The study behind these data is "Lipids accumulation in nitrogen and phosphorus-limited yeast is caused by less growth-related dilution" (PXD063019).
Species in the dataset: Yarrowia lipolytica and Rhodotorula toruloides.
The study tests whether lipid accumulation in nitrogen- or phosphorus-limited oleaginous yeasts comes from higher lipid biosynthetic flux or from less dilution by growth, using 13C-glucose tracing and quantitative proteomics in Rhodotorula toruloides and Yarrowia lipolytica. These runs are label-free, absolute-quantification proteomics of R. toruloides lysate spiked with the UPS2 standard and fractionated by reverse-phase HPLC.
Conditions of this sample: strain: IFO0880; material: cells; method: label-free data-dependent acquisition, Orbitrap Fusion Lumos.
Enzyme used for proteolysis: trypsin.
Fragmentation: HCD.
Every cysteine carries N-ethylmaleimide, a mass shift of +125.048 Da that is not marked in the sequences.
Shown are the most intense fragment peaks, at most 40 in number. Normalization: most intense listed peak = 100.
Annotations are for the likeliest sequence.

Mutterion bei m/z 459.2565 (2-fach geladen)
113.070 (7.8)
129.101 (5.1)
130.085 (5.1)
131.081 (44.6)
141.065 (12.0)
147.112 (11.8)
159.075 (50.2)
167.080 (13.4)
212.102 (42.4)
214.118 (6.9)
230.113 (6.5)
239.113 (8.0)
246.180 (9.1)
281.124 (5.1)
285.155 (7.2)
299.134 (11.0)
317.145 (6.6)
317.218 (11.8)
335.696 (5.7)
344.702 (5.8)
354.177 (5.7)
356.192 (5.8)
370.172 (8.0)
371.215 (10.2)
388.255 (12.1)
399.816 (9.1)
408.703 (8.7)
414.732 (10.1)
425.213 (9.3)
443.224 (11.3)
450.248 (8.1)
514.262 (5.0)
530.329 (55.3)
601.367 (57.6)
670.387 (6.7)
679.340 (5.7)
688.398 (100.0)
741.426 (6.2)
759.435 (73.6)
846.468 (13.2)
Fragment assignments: 147.112 is y1, 246.180 is y2, 317.218 is y3, 388.255 is y4, 530.329 is y6, 601.367 is y7, 688.398 is y8, 344.702 is y8^2, 759.435 is y9, 846.468 is y10, 159.075 is b2, 230.113 is b3, 317.145 is b4, 129.101 is y1-18, 130.085 is y1-17, 670.387 is y8-18, 335.696 is y8-18^2, 741.426 is y9-18, 371.215 is y9-18^2, 414.732 is y10-18^2, 141.065 is b2-18, 212.102 is b3-18, 299.134 is b4-18, 370.172 is b5-18, 131.081 is a2, 450.248 is precursor-18^2, 214.118 is AAA internal, 285.155 is AAAA internal
Proposed peptides: {"ASASAAAAAVK": "99%"}
Formula: C38H68N12O14
Calculated mass: 916.4978 Da
Mass error: +0.7 ppm
Explained intensity: 86%
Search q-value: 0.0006
Measured neutral mass: 916.498 Da
Residues the ladder does not order: none